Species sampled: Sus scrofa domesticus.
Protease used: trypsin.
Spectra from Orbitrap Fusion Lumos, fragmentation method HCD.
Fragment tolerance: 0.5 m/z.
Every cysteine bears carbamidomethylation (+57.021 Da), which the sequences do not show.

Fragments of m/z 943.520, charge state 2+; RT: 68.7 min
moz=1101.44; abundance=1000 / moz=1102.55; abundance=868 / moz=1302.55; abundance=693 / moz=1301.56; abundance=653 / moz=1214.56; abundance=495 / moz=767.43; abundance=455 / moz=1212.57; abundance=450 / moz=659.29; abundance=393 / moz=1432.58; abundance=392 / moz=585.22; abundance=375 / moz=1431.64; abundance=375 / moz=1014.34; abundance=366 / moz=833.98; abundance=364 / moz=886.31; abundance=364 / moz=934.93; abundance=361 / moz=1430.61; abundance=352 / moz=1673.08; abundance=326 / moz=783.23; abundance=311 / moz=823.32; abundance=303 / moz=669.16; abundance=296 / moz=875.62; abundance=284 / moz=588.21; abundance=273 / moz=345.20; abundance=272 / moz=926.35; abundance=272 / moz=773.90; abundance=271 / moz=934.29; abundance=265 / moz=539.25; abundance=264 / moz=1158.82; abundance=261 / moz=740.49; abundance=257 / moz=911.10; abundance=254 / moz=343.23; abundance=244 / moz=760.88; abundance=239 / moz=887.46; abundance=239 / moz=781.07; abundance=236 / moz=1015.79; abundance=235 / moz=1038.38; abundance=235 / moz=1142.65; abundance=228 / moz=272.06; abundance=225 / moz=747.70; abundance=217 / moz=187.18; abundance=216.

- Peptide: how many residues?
  Residues: 18.

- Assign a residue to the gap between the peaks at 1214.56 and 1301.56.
  The two peaks differ by 87.00; this matches serine (S), residue mass 87.03.

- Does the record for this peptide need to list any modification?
  No, none.

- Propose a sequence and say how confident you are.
  1) TLGALESLSQNLAQLTAR (0.99)

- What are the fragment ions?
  {"b3+": 272.06, "b4+": 343.23, "b6+": 585.22, "y5+": 588.21, "y6+": 659.29, "y8+": 886.31, "y8+ isotope": 887.46, "precursor-H2O++": 934.29, "y9+": 1014.34, "y10+": 1101.44, "y10+ isotope": 1102.55, "y11+": 1214.56, "y12+": 1301.56, "y13+": 1430.61, "y13+ isotope": 1431.64}